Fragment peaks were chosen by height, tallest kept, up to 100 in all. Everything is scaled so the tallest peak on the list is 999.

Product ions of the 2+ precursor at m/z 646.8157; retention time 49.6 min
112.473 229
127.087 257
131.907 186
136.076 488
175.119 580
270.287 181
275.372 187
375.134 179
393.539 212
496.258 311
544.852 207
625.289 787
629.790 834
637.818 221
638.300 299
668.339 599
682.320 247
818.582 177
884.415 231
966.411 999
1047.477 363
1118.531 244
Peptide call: (+57.02)-RLPEDESYAR (35%); else RLPED(+57.02)ESYAR (15%); else RLPE(+57.02)DESYAR (10%)
Ion assignments for the leading candidate:
imm(Y) 136.076
y1 175.119
y4 496.258
y5 625.289
precursor-H2O++ 637.818
precursor-NH3++ 638.300
b5 668.339
b7 884.415
y8 966.411
b8 1047.477
b9 1118.531

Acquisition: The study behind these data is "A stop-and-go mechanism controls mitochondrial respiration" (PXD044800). The origin of the sample is Saccharomyces cerevisiae. Sample conditions: material: mitochondria. Protease for the digest: trypsin. The instrument in this experiment was Orbitrap Exploris 480.